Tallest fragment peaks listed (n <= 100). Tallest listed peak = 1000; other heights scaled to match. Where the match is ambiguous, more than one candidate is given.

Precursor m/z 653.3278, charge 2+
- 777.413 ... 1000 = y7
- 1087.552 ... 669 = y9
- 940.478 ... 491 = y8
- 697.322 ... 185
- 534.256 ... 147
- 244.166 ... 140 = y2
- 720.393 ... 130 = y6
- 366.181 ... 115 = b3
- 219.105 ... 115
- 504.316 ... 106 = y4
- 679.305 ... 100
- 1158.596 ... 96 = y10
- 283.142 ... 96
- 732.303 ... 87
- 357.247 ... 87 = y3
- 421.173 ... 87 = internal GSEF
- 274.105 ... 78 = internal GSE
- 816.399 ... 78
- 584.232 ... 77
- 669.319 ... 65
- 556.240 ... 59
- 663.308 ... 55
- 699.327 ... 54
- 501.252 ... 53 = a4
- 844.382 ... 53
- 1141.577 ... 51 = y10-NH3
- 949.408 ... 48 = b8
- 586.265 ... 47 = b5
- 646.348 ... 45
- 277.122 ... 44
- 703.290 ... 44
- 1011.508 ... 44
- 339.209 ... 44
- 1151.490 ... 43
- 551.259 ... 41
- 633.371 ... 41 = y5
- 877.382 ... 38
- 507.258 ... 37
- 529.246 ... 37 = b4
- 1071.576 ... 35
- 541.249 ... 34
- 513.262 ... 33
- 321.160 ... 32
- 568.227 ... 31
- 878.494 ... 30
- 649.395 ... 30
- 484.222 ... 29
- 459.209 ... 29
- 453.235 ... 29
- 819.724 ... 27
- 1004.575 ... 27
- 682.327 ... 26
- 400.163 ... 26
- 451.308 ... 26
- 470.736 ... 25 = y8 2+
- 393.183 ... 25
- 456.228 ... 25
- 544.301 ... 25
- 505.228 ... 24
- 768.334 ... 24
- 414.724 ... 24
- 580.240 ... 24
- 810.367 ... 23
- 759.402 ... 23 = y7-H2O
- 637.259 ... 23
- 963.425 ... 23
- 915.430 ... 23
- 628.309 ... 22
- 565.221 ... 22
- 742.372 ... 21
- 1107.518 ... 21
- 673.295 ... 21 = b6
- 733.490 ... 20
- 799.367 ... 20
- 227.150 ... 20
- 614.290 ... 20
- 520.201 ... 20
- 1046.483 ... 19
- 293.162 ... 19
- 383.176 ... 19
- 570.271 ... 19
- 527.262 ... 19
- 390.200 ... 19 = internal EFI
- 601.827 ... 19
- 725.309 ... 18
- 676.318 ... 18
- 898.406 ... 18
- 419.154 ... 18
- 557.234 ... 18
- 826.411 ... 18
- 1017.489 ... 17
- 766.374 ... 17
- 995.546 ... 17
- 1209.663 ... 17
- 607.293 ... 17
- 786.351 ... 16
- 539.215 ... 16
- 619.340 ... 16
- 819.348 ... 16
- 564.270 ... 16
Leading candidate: FAFYGSEFIPK
Chance of being right: 99%
Modified residues: none; Theoretical neutral mass: 1304.6441 Da; Mass error: -2.4 ppm; Share of listed intensity explained: 54%; Cleavages seen: 9 of 10; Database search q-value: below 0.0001

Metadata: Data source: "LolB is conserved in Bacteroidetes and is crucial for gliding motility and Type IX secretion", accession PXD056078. The sample comes from Flavobacterium johnsoniae. The peptides result from digestion with trypsin. Recorded on timsTOF Pro.